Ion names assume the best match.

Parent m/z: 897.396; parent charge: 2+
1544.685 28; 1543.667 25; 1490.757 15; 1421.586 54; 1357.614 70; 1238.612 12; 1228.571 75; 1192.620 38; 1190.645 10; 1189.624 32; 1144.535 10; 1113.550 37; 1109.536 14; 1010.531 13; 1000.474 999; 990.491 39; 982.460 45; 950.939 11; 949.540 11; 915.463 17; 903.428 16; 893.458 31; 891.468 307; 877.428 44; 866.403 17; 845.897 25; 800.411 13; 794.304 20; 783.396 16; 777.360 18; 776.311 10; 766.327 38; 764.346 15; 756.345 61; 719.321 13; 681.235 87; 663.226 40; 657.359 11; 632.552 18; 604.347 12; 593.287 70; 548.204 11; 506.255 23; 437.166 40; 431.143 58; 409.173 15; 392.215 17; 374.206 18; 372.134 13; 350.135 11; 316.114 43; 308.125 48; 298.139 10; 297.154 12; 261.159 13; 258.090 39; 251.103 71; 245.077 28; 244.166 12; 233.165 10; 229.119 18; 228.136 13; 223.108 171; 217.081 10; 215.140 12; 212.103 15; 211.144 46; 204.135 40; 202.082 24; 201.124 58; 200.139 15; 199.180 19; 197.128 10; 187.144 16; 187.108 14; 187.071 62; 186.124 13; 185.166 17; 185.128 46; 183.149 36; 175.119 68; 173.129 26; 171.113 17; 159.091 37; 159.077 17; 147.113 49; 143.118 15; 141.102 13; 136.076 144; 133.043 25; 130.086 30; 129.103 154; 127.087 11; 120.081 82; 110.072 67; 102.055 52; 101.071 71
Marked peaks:
102.055,immonium E
120.081,immonium F
129.103,y1-H2O+
130.086,y1-NH3+
136.076,immonium Y
147.113,y1+
159.077,int. TG
183.149,int. IP-CO
186.124,y2-H2O+
187.071,int. GE
187.108,y2-NH3+
201.124,int. DI-CO
202.082,int. SN
204.135,y2+
211.144,int. IP
217.081,int. ED-CO
223.108,a2+
229.119,int. DI
245.077,int. ED
251.103,b2+
308.125,b3+
316.114,int. GEE
350.135,int. YGE
374.206,y4-H2O+
392.215,y4+
409.173,a4+
431.143,int. GEED
437.166,b4+
506.255,y5+
548.204,b5-H2O+
593.287,y6+
663.226,b6-H2O+
681.235,b6+
756.345,y7+
776.311,b7-H2O+
903.428,y8+
982.460,y9-H2O+
1000.474,y9+
1113.550,y10+
1228.571,y11+
1357.614,y12+
1543.667,y14+
Sequence: SYGEEDIPFYSNSTGK (confident, 99%)
Chemical formula: C79H112N18O30 | Monoisotopic mass: 1792.7792 Da | Explained intensity: 66% | Protein: Histone-lysine N-methyltransferase (KMT2A, A0A8V0ZWT3) | Position in protein: 2435-2450 | Species: Gallus gallus | Observed mass: 1792.777 Da | Stretches of unproven order: S1-Y2, S13-T14

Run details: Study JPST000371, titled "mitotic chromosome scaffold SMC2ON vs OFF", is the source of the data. The specimen is from Gallus gallus. Mitotic chromosome scaffolds isolated from SILAC-labelled cells with SMC2 on or off, mixed, digested and analysed by LC-MS/MS with HCD on an LTQ Orbitrap Velos. Recorded for this sample: material: mitotic chromosome scaffold; silac mix: SMC2 on versus SMC2 off. The sample was digested using trypsin. The experiment used LTQ Orbitrap Velos as its mass spectrometer.